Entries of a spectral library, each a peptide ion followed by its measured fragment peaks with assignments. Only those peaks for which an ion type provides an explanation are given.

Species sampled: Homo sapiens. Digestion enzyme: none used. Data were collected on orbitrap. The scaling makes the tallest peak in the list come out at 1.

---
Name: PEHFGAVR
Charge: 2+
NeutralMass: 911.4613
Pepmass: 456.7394
peaks:
  686.374: 1.00  # y6
  549.315: 0.51  # y5
  70.066: 0.28  # P immonium
  110.072: 0.28  # H immonium
  402.247: 0.28  # y4
  912.468: 0.21  # precursor
  815.417: 0.19  # y7
  199.108: 0.13  # a2
  797.411: 0.13  # y7-H2O
  175.119: 0.09  # y1
  364.162: 0.07  # b3
  227.103: 0.06  # b2
  285.135: 0.06  # int(HF)
  249.098: 0.05  # int(EH-H2O)
  267.109: 0.05  # int(EH)
  257.138: 0.04  # int(HF-CO)
  72.082: 0.03  # V immonium
  669.349: 0.02  # y6-NH3
  639.288: 0.02  # b6
  532.291: 0.02  # y5-NH3
  158.093: 0.01  # y1-NH3
  209.092: 0.01  # b2-H2O
  346.152: 0.01  # b3-H2O
  345.225: 0.01  # y3
  276.135: 0.01  # int(FGA)
  120.081: 0.01  # F immonium
Posterior probability: 99%

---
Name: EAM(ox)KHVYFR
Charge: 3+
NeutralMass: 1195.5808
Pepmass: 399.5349
peaks:
  485.251: 1.00  # y3
  584.320: 0.46  # y4
  721.378: 0.45  # y5
  322.188: 0.29  # y2
  175.120: 0.18  # y1
  932.509: 0.15  # y7-CH4SO
  110.072: 0.14  # H immonium
  136.076: 0.13  # Y immonium
  84.044: 0.12  # E-H2O immonium
  1003.544: 0.11  # y8-CH4SO
  102.055: 0.10  # a1
  298.136: 0.09  # b5-H2O(2+)
  1067.541: 0.09  # y8
  595.266: 0.09  # b5-H2O
  996.502: 0.08  # y7
  425.244: 0.07  # y6(2+)
  305.160: 0.07  # y2-NH3
  183.077: 0.06  # b2-H2O
  173.092: 0.06  # a2
  330.110: 0.06  # b3-H2O
  292.664: 0.06  # y4(2+)
  84.082: 0.04  # K-NH3 immonium
  356.518: 0.04  # y8(3+)
  120.081: 0.03  # F immonium
  468.226: 0.02  # y3-NH3
  112.087: 0.02  # R-NH3 immonium
Posterior probability: 99%

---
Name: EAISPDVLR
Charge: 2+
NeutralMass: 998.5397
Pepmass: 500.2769
peaks:
  599.353: 1.00  # y5
  86.097: 0.66  # L/I immonium
  686.385: 0.57  # y6
  201.087: 0.34  # b2
  70.064: 0.22  # P immonium
  173.093: 0.15  # a2
  799.469: 0.15  # y7
  387.271: 0.14  # y3
  183.077: 0.12  # b2-H2O
  175.120: 0.11  # y1
  201.122: 0.11  # int(IS)
  72.082: 0.11  # V immonium
  502.298: 0.09  # y4
  173.129: 0.08  # int(IS-CO)
  343.695: 0.08  # y6(2+)
  383.191: 0.07  # b4-H2O
  296.161: 0.07  # b3-H2O
  183.112: 0.05  # int(IS-H2O)
  102.055: 0.05  # a1
  157.134: 0.03  # int(AI-CO)
  84.045: 0.03  # E-H2O immonium
  288.203: 0.02  # y2
  185.093: 0.02  # int(SP)
  185.128: 0.02  # int(AI)
  870.514: 0.01  # y8
Posterior probability: 99%

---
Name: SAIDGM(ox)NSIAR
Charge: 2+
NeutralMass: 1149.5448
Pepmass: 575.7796
peaks:
  86.097: 1.00  # L/I immonium
  879.398: 0.63  # y8
  815.397: 0.45  # y8-CH4SO
  764.374: 0.36  # y7
  175.119: 0.30  # y1
  159.076: 0.26  # b2
  700.374: 0.22  # y7-CH4SO
  543.298: 0.11  # y5-NH3
  560.320: 0.10  # y5
  992.470: 0.08  # y9
  112.087: 0.06  # R-NH3 immonium
  246.155: 0.06  # y2
  446.270: 0.05  # y4
  87.056: 0.04  # N immonium
  861.376: 0.03  # y8-H2O
Posterior probability: 99%

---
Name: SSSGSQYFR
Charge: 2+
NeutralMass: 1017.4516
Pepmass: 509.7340
peaks:
  844.395: 1.00  # y7
  757.363: 0.68  # y6
  147.077: 0.46  # a2
  826.382: 0.41  # y7-H2O
  485.252: 0.37  # y3
  700.344: 0.35  # y5
  175.120: 0.32  # y1
  175.072: 0.32  # b2
  613.310: 0.25  # y4
  322.188: 0.15  # y2
  157.061: 0.13  # b2-H2O
  244.093: 0.09  # b3-H2O
  145.061: 0.09  # int(SG)
  84.045: 0.09  # Q-NH3 immonium
  596.284: 0.08  # y4-NH3
  370.179: 0.07  # y6-H2O(2+)
  101.071: 0.06  # Q immonium
  136.075: 0.06  # Y immonium
  120.081: 0.06  # F immonium
  827.374: 0.05  # y7-NH3
Posterior probability: 99%

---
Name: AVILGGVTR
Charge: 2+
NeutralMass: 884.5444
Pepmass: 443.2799
peaks:
  489.278: 1.00  # y5
  86.097: 0.83  # L/I immonium
  602.363: 0.75  # y6
  715.447: 0.48  # y7
  171.113: 0.41  # b2
  143.118: 0.39  # a2
  284.197: 0.24  # b3
  72.081: 0.20  # V immonium
  175.119: 0.19  # y1
  199.181: 0.17  # int(IL-CO)
  432.256: 0.10  # y4
  227.176: 0.07  # int(IL)
  74.061: 0.07  # T immonium
  201.123: 0.06  # int(VT)
  259.141: 0.05  # y2-NH3
  183.113: 0.03  # int(VT-H2O)
  472.254: 0.02  # y5-NH3
  112.087: 0.02  # R-NH3 immonium
Posterior probability: 99%